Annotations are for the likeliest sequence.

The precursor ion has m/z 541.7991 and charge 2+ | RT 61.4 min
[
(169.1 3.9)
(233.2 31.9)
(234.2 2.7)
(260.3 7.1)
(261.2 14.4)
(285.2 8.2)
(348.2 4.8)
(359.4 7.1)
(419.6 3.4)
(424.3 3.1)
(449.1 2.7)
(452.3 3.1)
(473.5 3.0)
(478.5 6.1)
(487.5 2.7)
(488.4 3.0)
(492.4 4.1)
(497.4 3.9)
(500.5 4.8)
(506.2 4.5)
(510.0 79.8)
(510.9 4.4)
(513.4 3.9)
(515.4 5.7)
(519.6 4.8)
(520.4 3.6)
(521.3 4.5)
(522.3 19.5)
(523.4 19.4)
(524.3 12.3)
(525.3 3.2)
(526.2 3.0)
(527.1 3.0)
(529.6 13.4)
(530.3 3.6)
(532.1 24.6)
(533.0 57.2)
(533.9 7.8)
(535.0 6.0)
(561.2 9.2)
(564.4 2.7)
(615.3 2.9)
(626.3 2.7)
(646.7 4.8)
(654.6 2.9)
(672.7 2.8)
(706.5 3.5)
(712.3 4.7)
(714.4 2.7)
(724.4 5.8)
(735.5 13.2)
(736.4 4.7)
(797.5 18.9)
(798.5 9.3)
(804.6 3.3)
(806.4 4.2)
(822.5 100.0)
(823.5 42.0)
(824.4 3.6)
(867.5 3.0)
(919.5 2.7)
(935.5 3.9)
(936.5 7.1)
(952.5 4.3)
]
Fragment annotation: 233.2 a2, 260.3 y2, 261.2 b2, 348.2 b3, 359.4 y3, 522.3 y4, 533.0 parent-H2O++, 561.2 b5, 724.4 b6, 735.5 y6, 736.4 y6 isotope, 806.4 b7-NH3, 822.5 y7, 919.5 b8-NH3, 935.5 y8, 936.5 b8
Proposed peptide: M(ox)ISNVYVLK (confident)
PTMs: oxidation on M1
Formula: C49H83N11O14S
Monoisotopic mass: 1081.5842 Da
Cleavages seen: 7 of 8
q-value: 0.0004
From protein: protein-tyrosine-phosphatase (A0A8W8J8L1)
Protein positions: 386-394
Taxon: Magallana gigas
Observed mass: 1081.584 Da

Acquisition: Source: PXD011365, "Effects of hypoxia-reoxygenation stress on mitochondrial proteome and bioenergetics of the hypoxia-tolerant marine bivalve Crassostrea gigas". The sample was obtained from Magallana gigas. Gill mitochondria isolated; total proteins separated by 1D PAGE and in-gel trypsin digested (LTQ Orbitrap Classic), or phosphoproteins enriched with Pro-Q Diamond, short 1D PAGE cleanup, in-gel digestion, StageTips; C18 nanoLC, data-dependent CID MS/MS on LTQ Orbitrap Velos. Recorded for this sample: material: gill mitochondria; extract: phosphoprotein-enriched mitochondrial proteins. Enzymatic digestion was performed using trypsin. The spectra were recorded with CID fragmentation. Fragment m/z values are accurate only to about 0.5.